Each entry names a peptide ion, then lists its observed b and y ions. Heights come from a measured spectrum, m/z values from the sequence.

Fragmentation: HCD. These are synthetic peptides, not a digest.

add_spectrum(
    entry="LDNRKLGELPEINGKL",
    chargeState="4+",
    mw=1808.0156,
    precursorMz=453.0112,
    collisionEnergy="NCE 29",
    msms=[(132.102, 13, "y1"), (216.134, 1, "y4^2"), (229.118, 8, "b2"), (260.197, 9, "y2"), (272.676, 4, "y5^2"), (317.218, 17, "y3"), (347.201, 2, "b9^3"), (370.724, 1, "b6^2"), (379.552, 1, "b10^3"), (385.724, 5, "y7^2"), (399.235, 2, "b7^2"), (431.261, 42, "y4"), (463.756, 16, "b8^2"), (499.262, 2, "b4"), (520.298, 100, "b9^2"), (544.345, 16, "y5"), (568.825, 9, "b10^2"), (627.357, 3, "b5"), (633.346, 59, "b11^2"), (673.388, 4, "y6"), (689.888, 2, "b12^2"), (740.441, 3, "b6"), (770.441, 1, "y7"), (797.463, 2, "b7"), (926.505, 10, "b8"), (1039.589, 4, "b9")]
)

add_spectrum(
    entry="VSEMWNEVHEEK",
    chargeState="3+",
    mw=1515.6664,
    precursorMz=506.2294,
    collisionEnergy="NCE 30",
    msms=[(147.113, 17, "y1"), (187.108, 40, "b2"), (271.632, 2, "y4^2"), (276.155, 19, "y2"), (316.150, 8, "b3"), (321.166, 2, "y5^2"), (405.198, 22, "y3"), (442.709, 12, "y7^2"), (447.191, 1, "b4"), (535.749, 48, "y8^2"), (542.257, 55, "y4"), (601.269, 61, "y9^2"), (621.266, 1, "b10^2"), (641.325, 35, "y5"), (665.790, 24, "y10^2"), (709.306, 80, "y11^2"), (770.368, 31, "y6"), (876.356, 4, "b7"), (884.411, 100, "y7"), (1070.490, 73, "y8"), (1201.531, 20, "y9")]
)

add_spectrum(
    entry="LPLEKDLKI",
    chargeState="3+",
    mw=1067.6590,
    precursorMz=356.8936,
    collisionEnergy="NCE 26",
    msms=[(132.102, 11, "y1"), (211.144, 21, "b2"), (260.197, 20, "y2"), (308.705, 2, "y5^2"), (373.226, 3, "y6^2"), (373.281, 18, "y3"), (429.768, 17, "y7^2"), (469.289, 9, "b8^2"), (478.295, 100, "y8^2"), (488.308, 7, "y4"), (616.403, 12, "y5"), (696.393, 18, "b6"), (745.445, 35, "y6"), (858.529, 21, "y7")]
)

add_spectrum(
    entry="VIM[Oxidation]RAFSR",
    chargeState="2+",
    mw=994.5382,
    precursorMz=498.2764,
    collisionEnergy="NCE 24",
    msms=[(175.119, 100, "y1"), (213.160, 42, "b2"), (360.195, 15, "b3"), (392.200, 13, "y6^2"), (409.219, 18, "y3"), (480.257, 34, "y4"), (516.296, 16, "b4"), (734.402, 16, "b6"), (821.434, 57, "b7")]
)

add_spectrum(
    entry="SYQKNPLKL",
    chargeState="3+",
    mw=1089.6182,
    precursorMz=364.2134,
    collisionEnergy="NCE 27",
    msms=[(132.102, 38, "y1"), (235.670, 86, "y4^2"), (251.103, 26, "b2"), (260.197, 100, "y2"), (292.692, 2, "y5^2"), (311.153, 2, "b5^2"), (356.739, 12, "y6^2"), (373.281, 30, "y3"), (379.161, 14, "b3"), (420.769, 7, "y7^2"), (470.334, 91, "y4"), (502.300, 8, "y8^2"), (507.256, 6, "b4"), (584.377, 17, "y5"), (621.299, 22, "b5"), (712.472, 13, "y6")]
)

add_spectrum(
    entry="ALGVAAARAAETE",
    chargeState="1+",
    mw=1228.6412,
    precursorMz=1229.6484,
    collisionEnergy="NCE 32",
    msms=[(185.128, 5, "b2"), (242.150, 28, "b3"), (249.108, 5, "y2"), (341.218, 28, "b4"), (412.255, 31, "b5"), (483.293, 40, "b6"), (554.330, 23, "b7"), (676.326, 16, "y6"), (710.431, 66, "b8"), (747.363, 14, "y7"), (781.468, 13, "b9"), (818.400, 15, "y8"), (852.505, 9, "b10"), (889.437, 10, "y9"), (981.548, 100, "b11"), (988.506, 7, "y10"), (1045.527, 13, "y11"), (1082.595, 35, "b12")]
)

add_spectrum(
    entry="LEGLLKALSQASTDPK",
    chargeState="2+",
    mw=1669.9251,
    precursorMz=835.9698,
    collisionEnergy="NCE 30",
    msms=[(147.113, 15, "y1"), (243.134, 10, "b2"), (244.166, 100, "y2"), (300.155, 17, "b3"), (413.239, 18, "b4"), (526.324, 8, "b5"), (618.309, 6, "y6"), (714.906, 10, "y14^2"), (725.456, 11, "b7"), (779.428, 11, "y15^2"), (833.400, 9, "y8"), (838.540, 14, "b8"), (946.484, 12, "y9"), (1017.521, 29, "y10"), (1145.616, 15, "y11"), (1258.700, 9, "y12"), (1427.774, 47, "b14"), (1428.806, 19, "y14")]
)

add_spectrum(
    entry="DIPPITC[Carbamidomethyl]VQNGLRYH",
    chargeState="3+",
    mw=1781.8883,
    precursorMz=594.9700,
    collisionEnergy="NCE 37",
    msms=[(156.077, 100, "y1"), (229.118, 11, "b2"), (319.140, 7, "y2"), (323.177, 4, "y5^2"), (326.171, 3, "b3"), (444.228, 3, "y7^2"), (475.241, 8, "y3"), (588.325, 5, "y4"), (624.301, 19, "y10^2"), (645.347, 18, "y5"), (680.843, 6, "y11^2"), (729.370, 17, "y12^2"), (759.390, 29, "y6"), (777.896, 22, "y13^2"), (887.448, 20, "y7"), (986.517, 10, "y8"), (1146.547, 6, "y9"), (1247.595, 10, "y10")]
)

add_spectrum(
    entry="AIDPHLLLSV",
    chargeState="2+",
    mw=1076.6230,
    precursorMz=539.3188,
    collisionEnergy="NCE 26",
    msms=[(118.086, 34, "y1"), (185.128, 37, "b2"), (205.118, 100, "y2"), (300.155, 17, "b3"), (318.202, 7, "y3"), (324.179, 1, "b6^2"), (380.721, 5, "b7^2"), (397.208, 1, "b4"), (431.286, 1, "y4"), (437.263, 2, "b8^2"), (447.258, 1, "y8^2"), (480.779, 5, "b9^2"), (503.800, 2, "y9^2"), (534.267, 4, "b5"), (544.370, 1, "y5"), (647.351, 16, "b6"), (681.429, 13, "y6"), (760.435, 52, "b7"), (778.482, 45, "y7"), (873.519, 73, "b8"), (893.509, 53, "y8"), (960.551, 30, "b9"), (1006.593, 1, "y9")]
)

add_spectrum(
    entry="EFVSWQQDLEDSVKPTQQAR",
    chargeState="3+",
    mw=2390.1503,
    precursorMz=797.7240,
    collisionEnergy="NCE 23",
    msms=[(277.118, 39, "b2"), (376.187, 16, "b3"), (414.738, 2, "y7^2"), (463.219, 6, "b4"), (507.788, 2, "y9^2"), (565.302, 4, "y10^2"), (629.823, 5, "y11^2"), (649.298, 3, "b5"), (686.365, 4, "y12^2"), (700.374, 12, "y6"), (743.878, 14, "y13^2"), (777.357, 2, "b6"), (807.908, 42, "y14^2"), (828.469, 2, "y7"), (871.937, 70, "y15^2"), (905.415, 1, "b7"), (964.977, 41, "y16^2"), (1008.493, 100, "y17^2"), (1009.479, 58, "b17^2"), (1014.569, 2, "y9"), (1058.027, 21, "y18^2")]
)

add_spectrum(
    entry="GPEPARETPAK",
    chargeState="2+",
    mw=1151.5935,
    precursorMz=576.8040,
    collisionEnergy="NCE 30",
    msms=[(147.113, 42, "y1"), (155.081, 42, "b2"), (284.124, 35, "b3"), (315.203, 48, "y3"), (435.246, 64, "y8^2"), (503.751, 19, "b10^2"), (737.358, 13, "b7"), (838.405, 57, "b8"), (869.484, 100, "y8"), (998.527, 12, "y9"), (1006.495, 50, "b10")]
)

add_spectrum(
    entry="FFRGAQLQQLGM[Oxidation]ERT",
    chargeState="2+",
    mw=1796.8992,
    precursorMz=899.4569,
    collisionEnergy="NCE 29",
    msms=[(276.167, 100, "y2"), (295.144, 25, "b2"), (405.209, 32, "y3"), (451.245, 85, "b3"), (474.756, 5, "b8^2"), (508.267, 13, "b4"), (538.785, 16, "b9^2"), (546.279, 8, "y9^2"), (552.245, 6, "y4"), (579.304, 26, "b5"), (609.266, 30, "y5"), (623.838, 5, "b11^2"), (707.362, 33, "b6"), (722.350, 18, "y6"), (752.388, 18, "y13^2"), (820.446, 45, "b7"), (825.923, 22, "y14^2"), (839.928, 66, "b14^2"), (948.505, 50, "b8"), (978.467, 24, "y8"), (1076.564, 39, "b9"), (1091.551, 18, "y9"), (1189.648, 47, "b10"), (1219.610, 12, "y10"), (1246.669, 22, "b11"), (1290.647, 8, "y11"), (1347.669, 31, "y12"), (1522.747, 14, "b13")]
)

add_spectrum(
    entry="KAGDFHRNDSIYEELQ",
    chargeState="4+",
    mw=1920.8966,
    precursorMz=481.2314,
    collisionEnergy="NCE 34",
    msms=[(147.076, 100, "y1"), (200.139, 2, "b2"), (257.161, 1, "b3"), (260.160, 9, "y2"), (328.661, 1, "b6^2"), (347.834, 2, "b9^3"), (372.188, 8, "b4"), (376.844, 4, "b10^3"), (406.712, 1, "b7^2"), (414.539, 3, "b11^3"), (463.733, 1, "b8^2"), (468.893, 1, "b12^3"), (511.908, 2, "b13^3"), (519.256, 2, "b5"), (521.247, 12, "b9^2"), (564.763, 41, "b10^2"), (621.305, 66, "b11^2"), (656.315, 1, "b6"), (702.331, 1, "y11^2"), (702.836, 37, "b12^2"), (767.358, 36, "b13^2"), (812.416, 1, "b7"), (831.879, 14, "b14^2"), (833.379, 1, "y13^2"), (1041.486, 2, "b9"), (1110.495, 1, "y9"), (1128.518, 2, "b10"), (1241.602, 3, "b11")]
)